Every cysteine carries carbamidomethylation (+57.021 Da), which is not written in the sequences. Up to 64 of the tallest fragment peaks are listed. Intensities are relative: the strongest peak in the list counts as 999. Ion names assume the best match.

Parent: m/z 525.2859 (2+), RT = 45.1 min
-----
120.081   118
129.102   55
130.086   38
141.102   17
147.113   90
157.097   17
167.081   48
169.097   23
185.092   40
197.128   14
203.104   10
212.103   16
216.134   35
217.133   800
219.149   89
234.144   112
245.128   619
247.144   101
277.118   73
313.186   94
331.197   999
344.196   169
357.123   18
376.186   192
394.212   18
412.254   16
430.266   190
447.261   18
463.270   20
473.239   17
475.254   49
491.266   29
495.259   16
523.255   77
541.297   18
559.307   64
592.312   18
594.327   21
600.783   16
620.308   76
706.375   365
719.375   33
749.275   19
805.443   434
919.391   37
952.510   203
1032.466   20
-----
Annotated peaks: 147.113 (y1 +K), 234.144 (y2 +S), 331.197 (y3 +P), 430.266 (y4 +V), 559.307 (y5 +E), 706.375 (y6 +F), 805.443 (y7 +V), 952.510 (y8 +F), 245.128 (b2 +PF), 344.196 (b3 +V), 491.266 (b4 +F), 620.308 (b5 +E), 719.375 (b6 +V), 129.102 (y1-H2O), 130.086 (y1-NH3), 216.134 (y2-H2O), 313.186 (y3-H2O), 412.254 (y4-H2O), 541.297 (y5-H2O), 217.133 (a2), 463.270 (a4), 592.312 (a5), 157.097 (int PS-CO), 167.081 (int PS-H2O), 185.092 (int PS), 197.128 (int VP), 219.149 (int FV-CO), 247.144 (int FV), 277.118 (int FE), 376.186 (int VFE), 394.212 (int FVF), 473.239 (int FEVP), 475.254 (int VFEV), 523.255 (int FVFE), 120.081 (Imm-F)
Suggested sequence: PFVFEVPSK
Match confidence: 99%
PTMs: none
Molecular formula: C52H76N10O13
Calculated mass: 1048.5593 Da
Precursor mass error: -2.0 ppm
Share of listed intensity explained: 96%
Protein match: 4-galactosyl-N-acetylglucosaminide 3-alpha-L-fucosyltransferase 9 (FUT9, Q9Y231)
Location: 177-185
Protein's organism: Homo sapiens
Residues whose order the peaks leave open: none

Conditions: The sample is from Homo sapiens. The fragmentation method was HCD.